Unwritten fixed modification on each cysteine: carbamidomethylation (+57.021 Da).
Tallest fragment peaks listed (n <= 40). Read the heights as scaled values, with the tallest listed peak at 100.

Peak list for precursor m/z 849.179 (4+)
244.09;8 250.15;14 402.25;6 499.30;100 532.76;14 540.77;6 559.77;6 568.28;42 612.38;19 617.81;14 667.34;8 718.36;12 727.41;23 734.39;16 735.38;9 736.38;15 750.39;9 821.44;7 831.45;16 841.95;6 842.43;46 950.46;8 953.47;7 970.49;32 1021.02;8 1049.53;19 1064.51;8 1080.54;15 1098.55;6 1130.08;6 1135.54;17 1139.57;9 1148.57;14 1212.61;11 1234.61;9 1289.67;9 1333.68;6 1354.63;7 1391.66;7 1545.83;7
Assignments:
244.09,int EN
250.15,y5++
402.25,y4
499.30,y5
532.76,b10++
540.77,y10-H2O++
559.77,b11-NH3++
568.28,b11++
612.38,y6
617.81,b12++
667.34,b13++
727.41,y7
734.39,b7
841.95,b16++
842.43,y8
950.46,b9
953.47,y9-NH3
970.49,y9
1021.02,b19++
1049.53,b20++
1064.51,b10
1080.54,y20++
1098.55,y10
1130.08,y21++
1135.54,b11
1139.57,b22-H2O++
1148.57,b22++
1212.61,b23++
1234.61,b12
1333.68,b13
1391.66,b26++
1545.83,b15
Leading candidate: ALHAQNVSENAVVLVHPTCGPTQQDDIPGAVR
Assignment confidence: high, 99%
Modifications: only the fixed ones
Calculated monoisotopic mass: 3392.6895 Da
Matched intensity: 86%
Backbone bonds with an ion: 17 of 31
Residues whose order the peaks leave open: A1-V7, S8-E9, L14-V15, P17-C19, P21-T22, G29-R32

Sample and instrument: The peptides come from proteins digested with trypsin. Spectra from Q Exactive, fragmentation method HCD.